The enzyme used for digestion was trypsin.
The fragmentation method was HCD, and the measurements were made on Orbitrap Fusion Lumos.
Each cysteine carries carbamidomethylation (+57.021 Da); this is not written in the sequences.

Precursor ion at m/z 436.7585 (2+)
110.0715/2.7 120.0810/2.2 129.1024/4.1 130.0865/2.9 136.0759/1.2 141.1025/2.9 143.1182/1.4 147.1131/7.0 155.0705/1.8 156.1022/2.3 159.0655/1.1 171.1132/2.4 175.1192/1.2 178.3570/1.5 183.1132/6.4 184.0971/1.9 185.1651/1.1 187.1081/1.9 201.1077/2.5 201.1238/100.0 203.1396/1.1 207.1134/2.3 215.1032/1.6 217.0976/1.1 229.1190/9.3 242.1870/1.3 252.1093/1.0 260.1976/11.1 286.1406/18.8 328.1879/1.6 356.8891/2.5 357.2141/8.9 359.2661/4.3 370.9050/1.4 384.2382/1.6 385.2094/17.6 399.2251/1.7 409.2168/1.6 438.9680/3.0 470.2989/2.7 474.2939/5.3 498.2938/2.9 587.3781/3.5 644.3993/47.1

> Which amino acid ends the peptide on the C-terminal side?
Lysine [K].

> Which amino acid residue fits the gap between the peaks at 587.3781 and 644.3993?
Difference 57.0212, in line with glycine (G) (residue mass 57.0215).

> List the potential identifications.
#1 DLGLDVIK (high)

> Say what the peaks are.
m/z 147.1131: y1
m/z 260.1976: y2
m/z 359.2661: y3
m/z 474.2939: y4
m/z 587.3781: y5
m/z 644.3993: y6
m/z 229.1190: b2
m/z 286.1406: b3
m/z 399.2251: b4
m/z 129.1024: y1-H2O
m/z 130.0865: y1-NH3
m/z 242.1870: y2-H2O
m/z 201.1238: a2
m/z 143.1182: int LG-CO
m/z 171.1132: int LG
m/z 187.1081: int DV-CO
m/z 215.1032: int DV
m/z 328.1879: int LDV
m/z 385.2094: int GLDV

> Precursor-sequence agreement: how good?
The computed m/z is 436.7580; the error is therefore +1.1 ppm.